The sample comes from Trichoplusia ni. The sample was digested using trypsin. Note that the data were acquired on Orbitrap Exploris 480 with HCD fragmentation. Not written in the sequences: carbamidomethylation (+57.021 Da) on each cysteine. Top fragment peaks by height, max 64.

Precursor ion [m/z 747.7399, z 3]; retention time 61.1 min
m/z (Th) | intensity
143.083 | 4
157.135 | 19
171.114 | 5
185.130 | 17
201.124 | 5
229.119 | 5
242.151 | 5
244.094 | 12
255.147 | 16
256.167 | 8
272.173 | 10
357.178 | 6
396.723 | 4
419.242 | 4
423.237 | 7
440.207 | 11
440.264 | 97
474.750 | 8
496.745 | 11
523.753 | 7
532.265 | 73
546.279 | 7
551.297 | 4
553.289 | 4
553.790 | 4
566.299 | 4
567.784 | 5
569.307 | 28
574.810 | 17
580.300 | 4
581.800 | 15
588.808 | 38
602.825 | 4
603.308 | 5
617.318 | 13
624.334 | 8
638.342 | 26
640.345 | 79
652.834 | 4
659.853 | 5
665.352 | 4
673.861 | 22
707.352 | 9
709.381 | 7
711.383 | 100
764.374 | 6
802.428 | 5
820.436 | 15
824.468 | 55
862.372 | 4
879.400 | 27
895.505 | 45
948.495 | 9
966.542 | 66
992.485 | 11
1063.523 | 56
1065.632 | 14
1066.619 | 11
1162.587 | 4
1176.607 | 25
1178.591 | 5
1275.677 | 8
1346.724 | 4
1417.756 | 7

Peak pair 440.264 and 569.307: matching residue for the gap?
The gap equals 129.043 and corresponds to glutamate (E), which has a residue mass of 129.043.

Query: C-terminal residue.
Arginine, i.e. R.

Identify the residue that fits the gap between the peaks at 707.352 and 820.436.
A residue mass of 113.084, that of leucine or isoleucine (L/I), matches the observed gap of 113.084.

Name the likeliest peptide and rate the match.
ALPHSNSLQDLVAALAAEPAPR
Confidence: 0.99

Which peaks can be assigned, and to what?
711.383 -> y_7; 440.264 -> y_4; 640.345 -> y_6; 532.265 -> b_10++; 966.542 -> y_10; 1063.523 -> b_10; 824.468 -> y_8; 895.505 -> y_9; 588.808 -> b_11++; 569.307 -> y_5; 638.342 -> b_12++; 1176.607 -> b_11; 673.861 -> b_13++; 157.135 -> a_2; 185.130 -> b_2; 255.147 -> y_2-NH3; 820.436 -> b_8; 244.094 -> internal QD; 272.173 -> y_2; 948.495 -> b_9; 707.352 -> b_7; 1275.677 -> b_12; 256.167 -> internal AAL; 474.750 -> b_9++; 709.381 -> b_14++; 423.237 -> y_4-NH3; 523.753 -> b_10-NH3++; 1417.756 -> b_14; 357.178 -> internal LQD; 171.114 -> internal VA; 242.151 -> internal LQ; 802.428 -> b_8-H2O; 201.124 -> internal SL; 229.119 -> internal DL; 419.242 -> b_4; 551.297 -> y_5-H2O; 580.300 -> b_11-NH3++; 665.352 -> b_13-NH3++; 1346.724 -> b_13; 143.083 -> internal AA

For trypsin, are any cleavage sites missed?
Count: 0.

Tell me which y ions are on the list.
y2, y4, y5, y6, y7, y8, y9 and y10.

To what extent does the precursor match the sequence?
m/z (calc) = 747.7377; error = +2.9 ppm.